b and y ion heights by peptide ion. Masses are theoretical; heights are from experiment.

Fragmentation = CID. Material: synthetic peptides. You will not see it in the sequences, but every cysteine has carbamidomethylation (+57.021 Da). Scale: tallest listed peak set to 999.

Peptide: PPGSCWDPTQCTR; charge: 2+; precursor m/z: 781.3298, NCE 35
436.197 ... 20 "y3"
499.197 ... 10 "b5"
564.256 ... 20 "y4"
685.276 ... 40 "b6"
732.803 ... 300 "y12^2+"
762.356 ... 999 "y6"
800.303 ... 609 "b7"
877.383 ... 70 "y7"
1063.463 ... 60 "y8"
1126.462 ... 10 "b10"
1223.493 ... 30 "y9"
1310.525 ... 20 "y10"
1367.547 ... 40 "y11"
1464.599 ... 20 "y12"

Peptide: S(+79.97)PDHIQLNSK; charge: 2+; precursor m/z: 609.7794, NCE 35
234.145 ... 40 "y2"
265.058 ... 20 "b2"
348.188 ... 70 "y3"
379.647 ... 10 "b6^2+"
380.085 ... 20 "b3"
420.240 ... 999 "y7^2+"
436.189 ... 10 "b7^2+"
461.272 ... 100 "y4"
477.754 ... 370 "y8^2+"
493.211 ... 30 "b8^2+"
517.144 ... 100 "b4"
526.280 ... 729 "y9^2+"
536.727 ... 20 "b9^2+"
589.330 ... 160 "y5"
630.228 ... 40 "b5"
702.414 ... 130 "y6"
758.287 ... 50 "b6"
839.473 ... 210 "y7"
871.371 ... 40 "b7"
954.500 ... 10 "y8"
985.414 ... 30 "b8"
1072.446 ... 30 "b9"

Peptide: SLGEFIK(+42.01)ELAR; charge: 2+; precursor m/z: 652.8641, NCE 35
201.123 ... 70 "b2"
246.156 ... 739 "y2"
258.145 ... 50 "b3"
359.240 ... 370 "y3"
386.240 ... 20 "y6^2+"
387.187 ... 230 "b4"
459.774 ... 150 "y7^2+"
488.283 ... 769 "y4"
524.295 ... 100 "y8^2+"
530.290 ... 20 "b9^2+"
534.256 ... 230 "b5"
552.806 ... 609 "y9^2+"
565.808 ... 10 "b10^2+"
609.348 ... 70 "y10^2+"
647.340 ... 10 "b6"
658.388 ... 729 "y5"
771.472 ... 669 "y6"
817.445 ... 360 "b7"
918.541 ... 999 "y7"
946.488 ... 190 "b8"
1047.583 ... 100 "y8"
1059.572 ... 789 "b9"
1104.605 ... 699 "y9"
1130.609 ... 719 "b10"

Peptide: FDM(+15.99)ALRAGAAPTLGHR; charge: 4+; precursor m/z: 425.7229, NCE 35
156.593 ... 30 "y2^2+"
175.119 ... 80 "y1"
185.103 ... 60 "y3^2+"
227.466 ... 10 "y6^3+"
241.645 ... 130 "y4^2+"
263.103 ... 280 "b2"
274.824 ... 10 "y8^3+"
292.169 ... 20 "y5^2+"
293.831 ... 30 "y9^3+"
312.178 ... 130 "y2"
340.696 ... 360 "y6^2+"
369.199 ... 999 "y3"
375.684 ... 90 "b6^2+"
376.214 ... 100 "y7^2+"
410.138 ... 360 "b3"
411.733 ... 90 "y8^2+"
430.918 ... 70 "y13^3+"
439.713 ... 60 "b8^2+"
475.232 ... 190 "b9^2+"
479.930 ... 679 "y14^3+"
481.175 ... 220 "b4"
482.283 ... 340 "y4"
509.258 ... 20 "b15^3+"
510.750 ... 490 "b10^2+"
518.272 ... 739 "y15^3+"
553.812 ... 30 "y11^2+"
559.277 ... 80 "b11^2+"
583.331 ... 120 "y5"
594.259 ... 70 "b5"
610.355 ... 440 "y12^2+"
645.873 ... 40 "y13^2+"
666.342 ... 20 "b13^2+"
680.384 ... 140 "y6"
694.853 ... 10 "b14^2+"
719.391 ... 50 "y14^2+"
750.360 ... 20 "b6"
751.421 ... 20 "y7"
949.456 ... 30 "b9"
950.517 ... 20 "y10"
1020.493 ... 60 "b10"

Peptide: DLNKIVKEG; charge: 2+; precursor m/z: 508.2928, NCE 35
205.082 ... 70 "y2"
229.118 ... 130 "b2"
333.177 ... 340 "y3"
337.216 ... 10 "y6^2+"
342.208 ... 20 "b6^2+"
343.161 ... 90 "b3"
394.237 ... 370 "y7^2+"
406.255 ... 10 "b7^2+"
432.245 ... 270 "y4"
450.779 ... 719 "y8^2+"
471.256 ... 999 "b4"
545.329 ... 320 "y5"
584.340 ... 290 "b5"
673.424 ... 270 "y6"
683.409 ... 579 "b6"
787.467 ... 310 "y7"
811.504 ... 230 "b7"

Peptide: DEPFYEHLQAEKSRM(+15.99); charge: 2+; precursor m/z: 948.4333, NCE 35
409.186 ... 49 "y3"
537.281 ... 115 "y4"
558.285 ... 33 "y9^2+"
652.261 ... 33 "b5"
666.324 ... 49 "y5"
704.338 ... 82 "y11^2+"
737.361 ... 98 "y6"
744.344 ... 49 "b12^2+"
777.872 ... 33 "y12^2+"
781.304 ... 49 "b6"
787.860 ... 33 "b13^2+"
826.398 ... 999 "y13^2+"
865.420 ... 197 "y7"
890.920 ... 573 "y14^2+"
918.363 ... 115 "b7"
978.504 ... 98 "y8"
1031.447 ... 98 "b8"
1115.563 ... 197 "y9"
1159.505 ... 65 "b9"
1230.543 ... 49 "b10"
1244.605 ... 115 "y10"
1359.585 ... 65 "b11"
1407.669 ... 33 "y11"
1487.680 ... 33 "b12"

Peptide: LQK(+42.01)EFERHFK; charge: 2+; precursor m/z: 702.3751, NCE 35
242.150 ... 50 "b2"
294.181 ... 70 "y2"
409.208 ... 20 "b6^2+"
412.255 ... 100 "b3"
431.240 ... 70 "y3"
432.230 ... 30 "y6^2+"
487.259 ... 20 "b7^2+"
496.751 ... 999 "y7^2+"
541.298 ... 210 "b4"
555.788 ... 260 "b8^2+"
581.804 ... 240 "y8^2+"
587.341 ... 230 "y4"
629.322 ... 649 "b9^2+"
645.833 ... 130 "y9^2+"
688.366 ... 40 "b5"
716.384 ... 40 "y5"
817.409 ... 50 "b6"
863.452 ... 100 "y6"
973.510 ... 150 "b7"
992.495 ... 80 "y7"
1110.569 ... 220 "b8"
1162.600 ... 110 "y8"
1257.637 ... 40 "b9"

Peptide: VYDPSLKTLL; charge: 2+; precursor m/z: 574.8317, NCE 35
245.186 ... 30 "y2"
263.139 ... 240 "b2"
346.234 ... 30 "y3"
378.166 ... 589 "b3"
386.252 ... 80 "y7^2+"
402.219 ... 40 "b7^2+"
443.766 ... 210 "y8^2+"
474.329 ... 150 "y4"
475.219 ... 40 "b4"
509.284 ... 340 "b9^2+"
525.297 ... 70 "y9^2+"
562.251 ... 10 "b5"
587.413 ... 20 "y5"
674.445 ... 40 "y6"
675.335 ... 110 "b6"
771.497 ... 999 "y7"
803.430 ... 50 "b7"
886.524 ... 839 "y8"
904.477 ... 80 "b8"
1017.562 ... 250 "b9"
1049.588 ... 30 "y9"

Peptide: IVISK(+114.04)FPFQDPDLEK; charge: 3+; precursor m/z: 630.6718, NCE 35
213.160 ... 50 "b2"
544.767 ... 30 "y9^2+"
601.319 ... 30 "y5"
618.301 ... 30 "y10^2+"
655.414 ... 20 "b5"
716.346 ... 20 "y6"
739.370 ... 50 "y11^2+"
782.886 ... 190 "y12^2+"
802.482 ... 20 "b6"
839.428 ... 999 "y13^2+"
844.405 ... 10 "y7"
888.962 ... 20 "y14^2+"
1088.526 ... 20 "y9"

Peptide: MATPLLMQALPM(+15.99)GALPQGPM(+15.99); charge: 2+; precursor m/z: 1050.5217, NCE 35
320.127 ... 30 "y3"
514.269 ... 10 "b5"
545.239 ... 370 "y5"
627.353 ... 30 "b6"
658.323 ... 100 "y6"
758.394 ... 40 "b7"
786.381 ... 20 "y8"
886.453 ... 30 "b8"
957.490 ... 110 "b9"
1030.470 ... 999 "y10"
1070.574 ... 360 "b10"
1143.554 ... 160 "y11"
1214.591 ... 40 "y12"
1314.662 ... 20 "b12"
1342.649 ... 70 "y13"
1442.720 ... 60 "b14"
1473.690 ... 30 "y14"
1555.804 ... 320 "b15"
1586.774 ... 20 "y15"
1780.916 ... 20 "b17"
1837.937 ... 20 "b18"

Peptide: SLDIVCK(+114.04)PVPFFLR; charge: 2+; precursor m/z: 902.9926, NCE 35
288.203 ... 30 "y2"
316.150 ... 70 "b3"
429.234 ... 60 "b4"
435.271 ... 40 "y3"
514.266 ... 10 "b8^2+"
528.303 ... 70 "b5"
559.329 ... 20 "y8^2+"
582.340 ... 60 "y4"
639.345 ... 170 "y9^2+"
679.393 ... 829 "y5"
688.333 ... 40 "b6"
688.879 ... 150 "y10^2+"
745.421 ... 80 "y11^2+"
759.395 ... 20 "b12^2+"
778.461 ... 40 "y6"
802.935 ... 130 "y12^2+"
815.937 ... 10 "b13^2+"
859.477 ... 30 "y13^2+"
875.514 ... 999 "y7"
930.471 ... 260 "b7"
1117.652 ... 230 "y8"
1126.593 ... 330 "b9"
1223.645 ... 10 "b10"
1277.682 ... 360 "y9"
1370.714 ... 40 "b11"
1376.751 ... 130 "y10"
1517.782 ... 30 "b12"
1630.866 ... 40 "b13"

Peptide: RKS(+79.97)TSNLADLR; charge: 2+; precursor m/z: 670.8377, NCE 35
285.203 ... 130 "b2"
288.203 ... 999 "y2"
394.717 ... 20 "y7^2+"
403.230 ... 30 "y3"
452.202 ... 20 "b3"
469.726 ... 20 "b8^2+"
474.267 ... 30 "y4"
527.240 ... 30 "b9^2+"
528.740 ... 100 "y9^2+"
553.249 ... 30 "b4"
583.782 ... 20 "b10^2+"
587.351 ... 30 "y5"
592.787 ... 20 "y10^2+"
640.281 ... 80 "b5"
701.394 ... 30 "y6"
754.324 ... 20 "b6"
788.426 ... 50 "y7"
867.408 ... 20 "b7"
889.474 ... 140 "y8"
938.445 ... 80 "b8"
1053.472 ... 470 "b9"
1056.472 ... 110 "y9"
1166.557 ... 20 "b10"

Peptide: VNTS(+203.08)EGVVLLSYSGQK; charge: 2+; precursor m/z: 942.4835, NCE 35
315.166 ... 10 "b3"
332.193 ... 90 "y3"
419.225 ... 130 "y4"
582.288 ... 300 "y5"
669.320 ... 999 "y6"
734.320 ... 90 "b5"
782.404 ... 440 "y7"
785.404 ... 10 "y13^2+"
791.342 ... 20 "b6"
835.928 ... 20 "y14^2+"
895.488 ... 579 "y8"
994.557 ... 719 "y9"
1093.625 ... 60 "y10"
1150.647 ... 300 "y11"
1279.689 ... 90 "y12"